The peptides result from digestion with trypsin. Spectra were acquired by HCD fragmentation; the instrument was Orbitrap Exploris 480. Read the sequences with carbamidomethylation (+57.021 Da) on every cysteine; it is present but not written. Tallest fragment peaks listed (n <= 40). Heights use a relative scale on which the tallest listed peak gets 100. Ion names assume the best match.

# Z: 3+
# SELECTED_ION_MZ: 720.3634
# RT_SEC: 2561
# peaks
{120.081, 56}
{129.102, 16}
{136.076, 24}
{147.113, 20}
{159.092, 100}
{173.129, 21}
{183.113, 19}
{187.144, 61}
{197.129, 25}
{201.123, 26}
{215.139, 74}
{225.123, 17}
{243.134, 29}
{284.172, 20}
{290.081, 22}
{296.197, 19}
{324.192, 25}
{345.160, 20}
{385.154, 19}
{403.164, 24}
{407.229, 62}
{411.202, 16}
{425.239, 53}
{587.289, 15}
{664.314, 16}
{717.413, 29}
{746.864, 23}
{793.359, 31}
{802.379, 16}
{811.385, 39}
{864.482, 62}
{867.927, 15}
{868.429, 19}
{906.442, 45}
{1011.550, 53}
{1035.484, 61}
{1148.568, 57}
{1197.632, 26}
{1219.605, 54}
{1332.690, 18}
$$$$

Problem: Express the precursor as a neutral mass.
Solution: Applying (m/z − 1.00728) × 3 yields 2158.068 Da.

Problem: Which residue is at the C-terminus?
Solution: Lysine, i.e. K.

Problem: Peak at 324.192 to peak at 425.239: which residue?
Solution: The match is threonine (T): gap 101.047, residue mass 101.048.

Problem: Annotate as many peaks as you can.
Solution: 147.113 -> y1 | 284.172 -> y2 | 664.314 -> y5 | 793.359 -> y6 | 906.442 -> y7 | 1035.484 -> y8 | 1148.568 -> y9 | 1219.605 -> y10 | 1332.690 -> y11 | 746.864 -> y12²⁺ | 811.385 -> y13²⁺ | 867.927 -> y14²⁺ | 225.123 -> b2 | 324.192 -> b3 | 425.239 -> b4 | 129.102 -> y1-H2O | 802.379 -> y13-H2O²⁺ | 407.229 -> b4-H2O | 197.129 -> a2 | 296.197 -> a3 | 173.129 -> internal-VT-CO | 183.113 -> internal-VT-H2O | 187.144 -> internal-TL-CO | 201.123 -> internal-VT | 215.139 -> internal-TL | 243.134 -> internal-LE | 290.081 -> internal-EC | 345.160 -> internal-CLA | 385.154 -> internal-LEC-H2O | 403.164 -> internal-LEC | 868.429 -> y14²⁺ M+1

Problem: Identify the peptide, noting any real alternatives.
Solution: (pyro)-QLVTLECLALELEENHHK (prob. 99%)